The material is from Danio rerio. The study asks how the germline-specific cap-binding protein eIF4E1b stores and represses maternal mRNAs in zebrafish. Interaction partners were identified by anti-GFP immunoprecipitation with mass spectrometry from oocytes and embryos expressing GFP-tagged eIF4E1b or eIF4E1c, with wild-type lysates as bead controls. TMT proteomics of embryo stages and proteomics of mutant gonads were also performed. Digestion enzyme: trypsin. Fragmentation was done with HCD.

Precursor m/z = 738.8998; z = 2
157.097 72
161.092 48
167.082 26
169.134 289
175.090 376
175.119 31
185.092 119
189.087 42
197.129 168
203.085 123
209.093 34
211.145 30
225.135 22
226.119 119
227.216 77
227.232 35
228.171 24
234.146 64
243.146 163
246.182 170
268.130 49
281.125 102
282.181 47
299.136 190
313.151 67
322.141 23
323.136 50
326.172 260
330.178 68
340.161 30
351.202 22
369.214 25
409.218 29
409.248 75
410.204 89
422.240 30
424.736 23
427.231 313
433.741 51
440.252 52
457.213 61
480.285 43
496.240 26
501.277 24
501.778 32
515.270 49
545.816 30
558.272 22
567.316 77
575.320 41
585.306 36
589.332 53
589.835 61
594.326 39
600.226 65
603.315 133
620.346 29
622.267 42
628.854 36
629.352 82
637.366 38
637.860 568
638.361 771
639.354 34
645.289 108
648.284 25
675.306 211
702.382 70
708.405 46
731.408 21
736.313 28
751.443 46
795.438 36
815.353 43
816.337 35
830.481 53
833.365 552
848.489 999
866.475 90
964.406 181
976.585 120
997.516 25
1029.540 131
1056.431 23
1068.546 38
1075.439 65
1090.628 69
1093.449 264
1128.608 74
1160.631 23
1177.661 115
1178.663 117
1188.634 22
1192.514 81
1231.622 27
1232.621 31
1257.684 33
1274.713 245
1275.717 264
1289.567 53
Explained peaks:
int(PS-CO): 157.097
int(PS-H2O): 167.082
a2: 175.090
int(PS): 185.092
b2: 203.085
int(PL): 211.145
y2-H2O: 228.171
int(NK): 243.146
y2: 246.182
int(PSN-H2O): 281.125
int(PLA): 282.181
int(PSN): 299.136
int(SAY): 322.141
int(SNK): 330.178
int(PLAS): 369.214
y3: 409.248
int(PSNK): 427.231
int(PLASA): 440.252
y4: 480.285
y10(2+): 545.816
y5: 567.316
y11(2+): 589.332
y11(2+) isotope: 589.835
int(PLASAY): 603.315
y6-H2O: 620.346
y12-H2O(2+): 628.854
y12-NH3(2+): 629.352
int(PSNKPL): 637.366
y12(2+): 637.860
y12(2+) isotope: 638.361
y7: 751.443
y8-H2O: 830.481
y8: 848.489
y9: 976.585
b10: 997.516
b11: 1068.546
y10: 1090.628
y11-NH3: 1160.631
y11: 1177.661
y11 isotope: 1178.663
b12: 1231.622
b12 isotope: 1232.621
y12-NH3: 1257.684
y12: 1274.713
y12 isotope: 1275.717
Match: AMPSNKPLASAYVK
Estimated confidence: almost certain
Also possible: none in contention
Modified residues: none
Calculated monoisotopic mass: 1475.7806 Da
Bond coverage: 10 of 13
Source protein: Vitellogenin 2 (vtg2, Q1MTC4)
Position in protein: 719-732
Precursor neutral mass: 1475.785 Da